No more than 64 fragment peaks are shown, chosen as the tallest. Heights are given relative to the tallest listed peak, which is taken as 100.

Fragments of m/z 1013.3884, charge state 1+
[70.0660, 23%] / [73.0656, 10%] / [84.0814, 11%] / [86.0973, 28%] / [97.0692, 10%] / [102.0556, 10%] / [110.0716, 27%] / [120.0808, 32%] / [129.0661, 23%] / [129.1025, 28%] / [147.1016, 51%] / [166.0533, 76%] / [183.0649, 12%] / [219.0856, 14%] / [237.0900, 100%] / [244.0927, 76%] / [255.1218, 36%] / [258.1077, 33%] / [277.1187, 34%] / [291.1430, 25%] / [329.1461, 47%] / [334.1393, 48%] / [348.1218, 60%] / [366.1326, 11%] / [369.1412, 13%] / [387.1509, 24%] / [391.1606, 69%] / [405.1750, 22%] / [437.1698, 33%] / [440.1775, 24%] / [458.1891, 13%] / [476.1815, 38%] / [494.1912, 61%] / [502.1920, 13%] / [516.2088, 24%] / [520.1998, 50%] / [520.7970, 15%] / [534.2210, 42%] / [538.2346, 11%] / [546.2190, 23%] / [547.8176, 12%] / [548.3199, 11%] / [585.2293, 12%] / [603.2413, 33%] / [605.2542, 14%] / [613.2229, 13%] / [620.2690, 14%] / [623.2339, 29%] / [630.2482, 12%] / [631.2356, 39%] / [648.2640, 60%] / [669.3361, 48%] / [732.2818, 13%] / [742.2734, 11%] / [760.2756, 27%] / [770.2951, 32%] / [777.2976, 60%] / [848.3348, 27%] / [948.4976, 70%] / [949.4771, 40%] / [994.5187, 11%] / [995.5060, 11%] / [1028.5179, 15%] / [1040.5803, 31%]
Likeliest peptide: FQEDQEM[Oxidation]A (highly likely, 90%); else QDFEEQM[Oxidation]A (less likely, 5%)
Formula: C41H60N10O18S
Theoretical neutral mass: 1012.3808 Da
Error: +0.3 ppm
Share of listed intensity explained: 31%
Bond coverage: 4 of 7
Measured neutral mass: 1012.381 Da
Order not fixed by the main ion series: F1-E3, M7-A8
Interpreted peaks, taking the likeliest candidate:
y2 +M[Oxidation]A 237.0900
y3 +E 366.1326
y4 +Q 494.1912
b3 +FQE 405.1750
b4 +D 520.1998
b5 +Q 648.2640
b6 +E 777.2976
y3-H2O 348.1218
y4-H2O 476.1815
b4-H2O 502.1920
b5-H2O 630.2482
b5-NH3 631.2356
b6-NH3 760.2756
a5 620.2690
imm. E 102.0556
imm. F 120.0808

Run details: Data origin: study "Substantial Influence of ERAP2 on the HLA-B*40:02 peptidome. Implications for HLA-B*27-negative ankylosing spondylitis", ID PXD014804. The sample derives from Homo sapiens. The sample: strain: HMy2.C1R transfected with HLA-B*40:02; material: B lymphoblastoid cells; extract: HLA class I-bound peptides (W6/32 immunoaffinity, acid elution). Undigested sample; no protease applied. Spectra were recorded on Q Exactive using HCD fragmentation.